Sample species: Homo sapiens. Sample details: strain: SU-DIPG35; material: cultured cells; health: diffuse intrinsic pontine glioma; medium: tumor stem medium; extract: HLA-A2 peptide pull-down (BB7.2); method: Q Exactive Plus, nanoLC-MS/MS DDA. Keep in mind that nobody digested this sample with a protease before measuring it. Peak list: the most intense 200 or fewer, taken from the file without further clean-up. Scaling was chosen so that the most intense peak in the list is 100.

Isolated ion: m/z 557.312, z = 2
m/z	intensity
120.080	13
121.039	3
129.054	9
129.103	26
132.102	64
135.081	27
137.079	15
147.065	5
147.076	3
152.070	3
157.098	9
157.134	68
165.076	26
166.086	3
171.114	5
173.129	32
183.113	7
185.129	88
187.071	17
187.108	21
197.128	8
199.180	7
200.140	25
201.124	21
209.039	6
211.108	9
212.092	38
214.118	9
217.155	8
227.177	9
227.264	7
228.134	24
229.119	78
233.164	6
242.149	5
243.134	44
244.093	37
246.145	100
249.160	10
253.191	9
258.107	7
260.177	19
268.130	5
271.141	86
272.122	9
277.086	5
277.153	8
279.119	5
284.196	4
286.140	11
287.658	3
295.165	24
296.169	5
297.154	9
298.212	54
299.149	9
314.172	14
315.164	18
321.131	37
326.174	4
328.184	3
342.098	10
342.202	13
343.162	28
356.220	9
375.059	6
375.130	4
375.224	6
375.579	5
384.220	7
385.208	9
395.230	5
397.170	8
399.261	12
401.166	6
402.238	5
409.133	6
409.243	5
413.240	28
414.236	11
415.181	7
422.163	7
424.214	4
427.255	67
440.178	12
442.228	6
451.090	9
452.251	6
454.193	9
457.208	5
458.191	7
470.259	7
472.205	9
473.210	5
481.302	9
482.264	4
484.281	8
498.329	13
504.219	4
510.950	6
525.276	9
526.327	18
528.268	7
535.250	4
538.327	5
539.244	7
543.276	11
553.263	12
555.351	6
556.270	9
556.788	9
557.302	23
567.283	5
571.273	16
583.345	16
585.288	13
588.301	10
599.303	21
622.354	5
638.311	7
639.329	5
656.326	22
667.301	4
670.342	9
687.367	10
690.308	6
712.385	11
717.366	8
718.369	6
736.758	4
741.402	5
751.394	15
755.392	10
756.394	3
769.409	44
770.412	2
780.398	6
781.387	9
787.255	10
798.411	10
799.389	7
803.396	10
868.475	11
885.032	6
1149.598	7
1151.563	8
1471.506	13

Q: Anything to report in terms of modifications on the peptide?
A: None.

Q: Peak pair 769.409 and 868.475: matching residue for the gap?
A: It works out to 99.066, which fits valine (V) (residue mass 99.068).

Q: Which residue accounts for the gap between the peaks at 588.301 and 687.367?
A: Here the gap is 99.066, a match for valine (V) with its residue mass of 99.068.

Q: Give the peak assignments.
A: 246.145 y2, 185.129 b2, 271.141 GVN internal, 229.119 y2-17, 157.134 a2, 427.255 b4, 132.102 y1, 298.212 b3, 769.409 b8, 244.093 GEG internal, 343.162 VGEG internal, 228.134 y2-18, 526.327 b5, 583.345 b6, 571.273 y6-17, 751.394 b8-18, 498.329 a5, 342.202 IEV internal, 399.261 a4, 868.475 b9, 712.385 b7, 286.140 EVG internal, 588.301 y6, 687.367 y7, 356.220 LIE internal, 670.342 y7-17, 385.208 y4-17, 799.389 y8-17, 415.181 EVGE internal, 555.351 a6, 409.243 b4-18, 268.130 EVG-18 internal, 402.238 y4, 328.184 y3-17, 770.412 b8 13C

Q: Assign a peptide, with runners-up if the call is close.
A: ALIEVGEGVNL
Posterior probability: 0.99
Other contenders: none close